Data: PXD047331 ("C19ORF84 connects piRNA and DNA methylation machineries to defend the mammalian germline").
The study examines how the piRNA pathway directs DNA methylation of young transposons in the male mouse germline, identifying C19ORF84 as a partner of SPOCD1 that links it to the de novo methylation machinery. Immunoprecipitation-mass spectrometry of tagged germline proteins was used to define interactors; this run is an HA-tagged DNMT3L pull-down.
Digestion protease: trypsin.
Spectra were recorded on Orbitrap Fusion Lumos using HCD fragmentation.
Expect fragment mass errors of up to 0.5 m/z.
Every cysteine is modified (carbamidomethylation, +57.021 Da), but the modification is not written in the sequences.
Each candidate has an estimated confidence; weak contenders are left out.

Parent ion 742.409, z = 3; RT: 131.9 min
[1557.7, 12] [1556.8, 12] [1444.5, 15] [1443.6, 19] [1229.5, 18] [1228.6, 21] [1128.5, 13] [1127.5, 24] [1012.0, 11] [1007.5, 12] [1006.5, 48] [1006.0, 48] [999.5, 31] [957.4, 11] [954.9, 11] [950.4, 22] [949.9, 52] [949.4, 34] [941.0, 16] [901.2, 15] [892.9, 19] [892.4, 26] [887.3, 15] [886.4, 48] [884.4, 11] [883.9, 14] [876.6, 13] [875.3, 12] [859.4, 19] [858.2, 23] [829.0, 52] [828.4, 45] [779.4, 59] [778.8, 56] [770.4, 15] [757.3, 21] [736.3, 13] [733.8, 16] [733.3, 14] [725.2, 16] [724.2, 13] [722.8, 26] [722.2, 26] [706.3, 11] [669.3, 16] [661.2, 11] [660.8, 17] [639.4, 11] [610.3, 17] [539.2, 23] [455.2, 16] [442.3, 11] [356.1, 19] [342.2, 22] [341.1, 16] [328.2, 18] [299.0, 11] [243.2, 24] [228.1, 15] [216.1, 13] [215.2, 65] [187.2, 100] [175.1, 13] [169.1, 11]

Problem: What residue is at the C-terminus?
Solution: Arginine (R).

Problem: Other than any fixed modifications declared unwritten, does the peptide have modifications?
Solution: No.

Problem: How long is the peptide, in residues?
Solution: 19 amino acid residues.

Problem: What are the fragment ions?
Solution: 175.1: y1; 539.2: y4; 610.3: y5; 757.3: y6; 886.4: y7; 999.5: y8; 1127.5: y9; 1228.6: y10; 1443.6: y12; 722.8: y12++; 1556.8: y13; 779.4: y13++; 828.4: y14++; 892.9: y15++; 949.9: y16++; 1006.0: y17++; 215.2: b2; 328.2: b3; 442.3: b4; 669.3: b6; 901.2: b16++; 187.2: a2; 736.3: parent-H2O+++; 887.3: y7 13C; 1128.5: y9 13C; 1229.5: y10 13C; 1444.5: y12 13C; 1557.7: y13 13C

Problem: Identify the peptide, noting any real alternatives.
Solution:
#1 TIINQVLSQTQIEFANHLR: very high, 99%